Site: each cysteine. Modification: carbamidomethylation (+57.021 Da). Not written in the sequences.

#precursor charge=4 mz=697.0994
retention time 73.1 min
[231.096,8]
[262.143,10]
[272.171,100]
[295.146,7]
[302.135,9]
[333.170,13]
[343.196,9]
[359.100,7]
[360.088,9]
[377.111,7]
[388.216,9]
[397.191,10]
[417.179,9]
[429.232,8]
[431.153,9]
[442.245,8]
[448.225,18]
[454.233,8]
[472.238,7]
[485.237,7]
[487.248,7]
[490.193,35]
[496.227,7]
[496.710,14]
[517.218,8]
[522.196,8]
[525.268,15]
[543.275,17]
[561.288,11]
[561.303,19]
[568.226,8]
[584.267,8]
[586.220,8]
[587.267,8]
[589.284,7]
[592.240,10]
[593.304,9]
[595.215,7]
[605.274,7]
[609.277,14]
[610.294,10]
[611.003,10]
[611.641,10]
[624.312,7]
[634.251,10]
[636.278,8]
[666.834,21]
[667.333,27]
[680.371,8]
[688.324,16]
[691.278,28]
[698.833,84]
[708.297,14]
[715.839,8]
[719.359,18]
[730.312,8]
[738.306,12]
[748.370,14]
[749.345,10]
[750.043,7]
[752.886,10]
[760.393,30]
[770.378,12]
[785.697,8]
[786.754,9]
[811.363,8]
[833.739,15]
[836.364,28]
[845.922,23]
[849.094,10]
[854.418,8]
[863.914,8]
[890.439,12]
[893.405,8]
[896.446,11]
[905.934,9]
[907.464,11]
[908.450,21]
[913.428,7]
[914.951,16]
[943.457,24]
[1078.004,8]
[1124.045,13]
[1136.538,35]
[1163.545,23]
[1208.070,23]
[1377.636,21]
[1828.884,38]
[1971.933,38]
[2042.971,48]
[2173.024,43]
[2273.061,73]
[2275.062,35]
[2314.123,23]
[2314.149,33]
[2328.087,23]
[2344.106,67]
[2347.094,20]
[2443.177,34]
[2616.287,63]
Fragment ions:
* 272.171 = y2
* 593.304 = y10++
* 752.886 = y13++
* 845.922 = y14++
* 719.359 = y19+++
* 748.370 = y20+++
* 2314.149 = y21
* 2443.177 = y22
* 343.196 = b4
* 472.238 = b5
* 543.275 = b6
* 1828.884 = b18
* 914.951 = b18++
* 2042.971 = b20
* 454.233 = b5-H2O
* 525.268 = b6-H2O
* 770.378 = b9-H2O
* 905.934 = b18-H2O++
* 302.135 = int. ATE
Putative IDs:
1. VAATEASASGIHWTFAPMVDISRDPR (0.90)
Modifications: none | Theoretical neutral mass: 2784.3653 Da | Precursor error: +1.1 ppm | Share of listed intensity explained: 24% | Backbone bonds with an ion: 10 of 25 | Source protein: Periplasmic beta-glucosidase (SAMN05444388_101366, A0A1M5GDM2) | Residues: 134-159 | Protein's organism: Flavobacterium johnsoniae | Measured neutral mass: 2784.368 Da | Residues the ladder does not order: V1-T4, A8-H12, T14-A16, P17-M18, V19-D20, I21-D24, P25-R26

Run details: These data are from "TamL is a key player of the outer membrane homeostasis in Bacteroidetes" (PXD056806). The sample was taken from Flavobacterium johnsoniae. Recorded for this sample: medium: CYE medium. The peptides come from proteins digested with trypsin. What were the spectra measured on? timsTOF Pro.